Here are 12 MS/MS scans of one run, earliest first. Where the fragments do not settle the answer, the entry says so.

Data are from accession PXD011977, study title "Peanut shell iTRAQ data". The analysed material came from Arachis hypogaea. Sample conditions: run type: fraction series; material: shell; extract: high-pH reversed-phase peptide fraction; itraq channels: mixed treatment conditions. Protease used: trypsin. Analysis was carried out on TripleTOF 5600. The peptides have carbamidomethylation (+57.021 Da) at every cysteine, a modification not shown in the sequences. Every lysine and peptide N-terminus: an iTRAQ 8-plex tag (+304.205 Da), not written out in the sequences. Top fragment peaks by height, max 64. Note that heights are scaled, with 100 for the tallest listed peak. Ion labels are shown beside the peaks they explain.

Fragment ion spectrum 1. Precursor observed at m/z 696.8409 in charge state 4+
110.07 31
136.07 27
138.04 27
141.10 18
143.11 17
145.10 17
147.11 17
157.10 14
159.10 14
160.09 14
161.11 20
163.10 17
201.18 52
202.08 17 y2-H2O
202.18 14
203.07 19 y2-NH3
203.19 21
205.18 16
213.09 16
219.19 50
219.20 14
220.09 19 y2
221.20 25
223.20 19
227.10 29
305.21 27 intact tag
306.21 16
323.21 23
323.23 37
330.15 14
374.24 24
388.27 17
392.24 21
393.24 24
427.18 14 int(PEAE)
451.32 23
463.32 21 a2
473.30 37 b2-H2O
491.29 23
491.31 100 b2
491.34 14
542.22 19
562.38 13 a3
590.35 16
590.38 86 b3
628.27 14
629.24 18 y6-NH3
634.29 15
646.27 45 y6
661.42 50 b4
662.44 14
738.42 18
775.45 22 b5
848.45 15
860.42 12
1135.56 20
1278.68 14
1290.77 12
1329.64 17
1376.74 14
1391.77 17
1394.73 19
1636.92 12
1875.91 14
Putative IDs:
1. SVVANNDGDDGKQETPEAENS (probable)
Matched intensity: 33% | Protein match: 30S ribosomal protein S16 (Ahy_A01g003641, A0A445ETH1)

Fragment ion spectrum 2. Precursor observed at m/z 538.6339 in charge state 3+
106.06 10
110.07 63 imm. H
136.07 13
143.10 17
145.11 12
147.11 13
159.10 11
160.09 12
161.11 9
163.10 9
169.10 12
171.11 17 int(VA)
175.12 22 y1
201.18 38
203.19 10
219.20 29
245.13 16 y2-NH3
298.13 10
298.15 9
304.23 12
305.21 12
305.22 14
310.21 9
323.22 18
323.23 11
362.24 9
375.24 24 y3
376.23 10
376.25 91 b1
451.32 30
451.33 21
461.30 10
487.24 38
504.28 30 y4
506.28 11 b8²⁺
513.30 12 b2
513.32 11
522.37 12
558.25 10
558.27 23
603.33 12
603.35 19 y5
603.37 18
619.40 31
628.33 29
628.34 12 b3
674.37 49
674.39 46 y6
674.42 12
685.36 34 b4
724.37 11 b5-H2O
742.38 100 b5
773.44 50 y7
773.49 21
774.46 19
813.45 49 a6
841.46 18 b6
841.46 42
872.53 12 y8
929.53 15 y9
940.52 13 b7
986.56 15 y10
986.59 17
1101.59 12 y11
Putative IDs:
1. AHDGGVVAVELSR (secure)
Matched intensity: 49%

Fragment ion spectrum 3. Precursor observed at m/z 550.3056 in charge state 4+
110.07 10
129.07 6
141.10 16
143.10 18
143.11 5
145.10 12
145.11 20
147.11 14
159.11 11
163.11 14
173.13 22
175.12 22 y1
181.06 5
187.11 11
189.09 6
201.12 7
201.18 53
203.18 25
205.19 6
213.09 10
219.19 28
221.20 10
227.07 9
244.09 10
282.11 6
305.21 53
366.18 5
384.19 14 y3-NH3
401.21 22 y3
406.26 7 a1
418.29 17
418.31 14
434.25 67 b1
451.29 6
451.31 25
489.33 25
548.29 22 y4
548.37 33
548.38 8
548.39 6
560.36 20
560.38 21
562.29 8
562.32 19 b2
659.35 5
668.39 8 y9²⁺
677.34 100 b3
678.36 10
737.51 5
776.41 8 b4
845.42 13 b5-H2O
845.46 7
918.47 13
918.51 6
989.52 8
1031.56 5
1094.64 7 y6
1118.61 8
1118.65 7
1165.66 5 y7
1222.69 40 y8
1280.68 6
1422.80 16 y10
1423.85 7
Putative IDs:
1. EQDVSLGANKFPER (secure)
Matched intensity: 36%

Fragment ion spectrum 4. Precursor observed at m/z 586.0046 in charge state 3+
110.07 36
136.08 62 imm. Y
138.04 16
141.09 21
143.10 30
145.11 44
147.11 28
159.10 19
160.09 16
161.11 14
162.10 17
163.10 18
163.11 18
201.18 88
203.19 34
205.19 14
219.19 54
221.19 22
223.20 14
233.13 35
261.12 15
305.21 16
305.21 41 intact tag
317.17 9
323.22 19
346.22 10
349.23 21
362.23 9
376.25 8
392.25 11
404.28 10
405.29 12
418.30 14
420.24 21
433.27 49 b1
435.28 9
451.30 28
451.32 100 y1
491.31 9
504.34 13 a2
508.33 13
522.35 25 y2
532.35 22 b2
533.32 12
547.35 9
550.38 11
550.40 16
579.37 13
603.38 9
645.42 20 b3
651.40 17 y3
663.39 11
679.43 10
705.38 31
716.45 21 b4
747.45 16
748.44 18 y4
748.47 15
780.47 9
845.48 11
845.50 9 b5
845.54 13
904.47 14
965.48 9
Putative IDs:
1. QVLAEYPEAK (probable)
Matched intensity: 29%

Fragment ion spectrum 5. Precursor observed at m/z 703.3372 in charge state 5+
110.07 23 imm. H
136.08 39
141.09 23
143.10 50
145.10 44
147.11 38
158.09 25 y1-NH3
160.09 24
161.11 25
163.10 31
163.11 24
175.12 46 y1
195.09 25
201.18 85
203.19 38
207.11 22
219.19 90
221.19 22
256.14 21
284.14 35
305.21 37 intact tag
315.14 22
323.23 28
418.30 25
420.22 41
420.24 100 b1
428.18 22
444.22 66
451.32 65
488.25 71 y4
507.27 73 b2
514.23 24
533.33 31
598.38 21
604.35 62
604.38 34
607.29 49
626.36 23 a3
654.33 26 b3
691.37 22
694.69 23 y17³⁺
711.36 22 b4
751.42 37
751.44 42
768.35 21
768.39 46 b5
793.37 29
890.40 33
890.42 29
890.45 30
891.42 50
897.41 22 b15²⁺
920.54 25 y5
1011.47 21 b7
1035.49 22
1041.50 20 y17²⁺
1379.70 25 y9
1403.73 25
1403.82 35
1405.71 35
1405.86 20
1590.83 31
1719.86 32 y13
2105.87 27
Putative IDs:
1. DSFGGENSFADPAGHGAPDGDTWKPSER (probable)
Matched intensity: 29%

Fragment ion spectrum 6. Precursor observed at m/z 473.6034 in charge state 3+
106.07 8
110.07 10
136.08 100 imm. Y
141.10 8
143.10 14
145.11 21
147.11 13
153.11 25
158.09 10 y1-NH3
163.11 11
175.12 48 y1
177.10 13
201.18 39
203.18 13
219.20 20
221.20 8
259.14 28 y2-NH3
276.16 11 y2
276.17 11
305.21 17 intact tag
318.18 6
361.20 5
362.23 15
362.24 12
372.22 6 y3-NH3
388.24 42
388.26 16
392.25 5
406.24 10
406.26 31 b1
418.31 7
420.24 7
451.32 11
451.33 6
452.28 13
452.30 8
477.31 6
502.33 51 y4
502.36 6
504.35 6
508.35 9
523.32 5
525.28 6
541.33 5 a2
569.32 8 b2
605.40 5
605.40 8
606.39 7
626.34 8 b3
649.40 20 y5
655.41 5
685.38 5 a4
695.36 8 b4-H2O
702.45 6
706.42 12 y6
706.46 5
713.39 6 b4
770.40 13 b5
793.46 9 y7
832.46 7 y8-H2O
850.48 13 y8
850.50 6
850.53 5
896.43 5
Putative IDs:
1. TYGSGFLITR (secure)
Matched intensity: 47%

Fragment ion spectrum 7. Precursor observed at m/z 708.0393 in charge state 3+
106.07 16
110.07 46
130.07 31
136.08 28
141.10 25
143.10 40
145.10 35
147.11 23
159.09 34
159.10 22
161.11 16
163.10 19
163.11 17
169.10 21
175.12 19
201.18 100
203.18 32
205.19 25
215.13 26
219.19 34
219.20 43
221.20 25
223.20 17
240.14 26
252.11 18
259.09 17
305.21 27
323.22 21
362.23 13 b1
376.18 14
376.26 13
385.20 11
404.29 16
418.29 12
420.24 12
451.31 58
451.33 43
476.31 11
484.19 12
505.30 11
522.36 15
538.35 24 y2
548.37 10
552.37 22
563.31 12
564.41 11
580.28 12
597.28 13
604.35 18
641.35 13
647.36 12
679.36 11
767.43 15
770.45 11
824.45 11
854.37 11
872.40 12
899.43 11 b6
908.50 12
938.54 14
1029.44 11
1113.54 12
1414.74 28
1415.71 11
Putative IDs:
1. GMAM(+15.99)TSEIQSDLSK (outside chance)
2. GM(+15.99)AMTSEIQSDLSK (outside chance)
The peaks do not settle the modification site.

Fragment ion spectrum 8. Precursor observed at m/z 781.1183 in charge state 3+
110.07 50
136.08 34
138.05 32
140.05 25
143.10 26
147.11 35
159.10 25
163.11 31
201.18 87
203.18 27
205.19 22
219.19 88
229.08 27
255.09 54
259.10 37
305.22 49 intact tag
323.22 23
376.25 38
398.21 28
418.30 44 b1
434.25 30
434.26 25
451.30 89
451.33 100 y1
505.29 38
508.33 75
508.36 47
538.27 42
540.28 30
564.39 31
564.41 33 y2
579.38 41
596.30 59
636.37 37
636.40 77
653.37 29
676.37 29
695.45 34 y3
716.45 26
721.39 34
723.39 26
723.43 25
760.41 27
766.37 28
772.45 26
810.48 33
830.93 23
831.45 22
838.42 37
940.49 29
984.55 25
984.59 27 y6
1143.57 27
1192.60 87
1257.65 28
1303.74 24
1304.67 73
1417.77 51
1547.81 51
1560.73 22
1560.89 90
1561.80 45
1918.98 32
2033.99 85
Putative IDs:
1. IQLGQGSAAQVTSTMLK (probable)
Matched intensity: 11%

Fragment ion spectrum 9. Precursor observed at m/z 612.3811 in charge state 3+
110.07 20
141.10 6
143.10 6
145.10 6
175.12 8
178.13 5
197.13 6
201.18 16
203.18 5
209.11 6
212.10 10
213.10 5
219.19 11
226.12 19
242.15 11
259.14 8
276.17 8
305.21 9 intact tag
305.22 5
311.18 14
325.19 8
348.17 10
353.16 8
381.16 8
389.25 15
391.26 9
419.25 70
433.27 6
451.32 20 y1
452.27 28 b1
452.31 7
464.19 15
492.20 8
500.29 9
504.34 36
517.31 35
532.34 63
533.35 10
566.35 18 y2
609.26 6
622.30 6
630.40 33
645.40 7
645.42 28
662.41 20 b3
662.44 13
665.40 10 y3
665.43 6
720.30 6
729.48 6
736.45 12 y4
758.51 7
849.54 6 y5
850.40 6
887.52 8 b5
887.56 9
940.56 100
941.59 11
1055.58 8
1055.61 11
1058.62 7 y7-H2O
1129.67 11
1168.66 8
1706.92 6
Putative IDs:
1. FPLPQVIAVDK (probable)
Matched intensity: 15%

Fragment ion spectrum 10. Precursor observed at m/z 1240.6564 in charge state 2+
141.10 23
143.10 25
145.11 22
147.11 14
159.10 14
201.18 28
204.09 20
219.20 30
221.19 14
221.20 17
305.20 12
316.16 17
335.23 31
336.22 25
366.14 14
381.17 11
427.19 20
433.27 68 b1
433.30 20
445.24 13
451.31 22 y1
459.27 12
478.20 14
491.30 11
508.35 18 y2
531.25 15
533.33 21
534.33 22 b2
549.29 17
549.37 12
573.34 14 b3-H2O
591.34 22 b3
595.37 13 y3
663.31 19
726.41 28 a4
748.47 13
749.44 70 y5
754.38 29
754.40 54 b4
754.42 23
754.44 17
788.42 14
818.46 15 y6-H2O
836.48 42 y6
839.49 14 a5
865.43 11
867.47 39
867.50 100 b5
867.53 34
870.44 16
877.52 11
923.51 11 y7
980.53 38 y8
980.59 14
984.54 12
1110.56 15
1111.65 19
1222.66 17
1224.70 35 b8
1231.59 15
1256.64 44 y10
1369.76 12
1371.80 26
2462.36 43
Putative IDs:
1. QTGYLPFIFEGSSPGSGK (probable)
Matched intensity: 42%

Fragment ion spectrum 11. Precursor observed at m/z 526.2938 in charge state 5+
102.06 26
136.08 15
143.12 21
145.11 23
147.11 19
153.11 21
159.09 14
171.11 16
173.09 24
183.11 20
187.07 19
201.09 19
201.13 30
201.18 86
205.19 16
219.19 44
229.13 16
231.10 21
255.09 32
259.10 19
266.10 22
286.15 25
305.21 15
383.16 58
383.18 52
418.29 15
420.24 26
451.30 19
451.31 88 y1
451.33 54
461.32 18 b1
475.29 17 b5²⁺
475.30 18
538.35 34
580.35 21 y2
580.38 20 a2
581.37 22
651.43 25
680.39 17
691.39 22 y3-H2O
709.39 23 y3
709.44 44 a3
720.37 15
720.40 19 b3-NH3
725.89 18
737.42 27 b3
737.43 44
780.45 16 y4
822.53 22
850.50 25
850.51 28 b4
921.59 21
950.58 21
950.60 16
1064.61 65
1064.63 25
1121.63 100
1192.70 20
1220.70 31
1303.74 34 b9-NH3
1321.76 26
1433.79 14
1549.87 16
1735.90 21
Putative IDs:
1. RFEIVNGVTEVEGIAEEK (probable)
Matched intensity: 21%

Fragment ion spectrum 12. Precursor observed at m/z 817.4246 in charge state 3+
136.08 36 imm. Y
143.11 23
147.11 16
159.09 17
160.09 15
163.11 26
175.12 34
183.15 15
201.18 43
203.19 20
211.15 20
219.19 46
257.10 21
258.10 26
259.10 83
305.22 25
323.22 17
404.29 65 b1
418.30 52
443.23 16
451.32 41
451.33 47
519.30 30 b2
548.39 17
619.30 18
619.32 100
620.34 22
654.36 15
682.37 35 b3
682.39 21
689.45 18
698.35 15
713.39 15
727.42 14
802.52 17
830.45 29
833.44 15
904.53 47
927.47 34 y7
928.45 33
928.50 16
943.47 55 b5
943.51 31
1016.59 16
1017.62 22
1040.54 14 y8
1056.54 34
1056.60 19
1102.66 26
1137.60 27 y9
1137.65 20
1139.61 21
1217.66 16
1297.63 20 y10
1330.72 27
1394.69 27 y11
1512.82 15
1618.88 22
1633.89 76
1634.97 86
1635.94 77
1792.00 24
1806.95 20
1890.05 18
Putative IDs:
1. VDYFNLPCPIPFEELHR (secure)
Matched intensity: 18% | Protein match: Mitochondrial import receptor subunit TOM40-1 (Ahy_B03g062440, A0A444ZU48)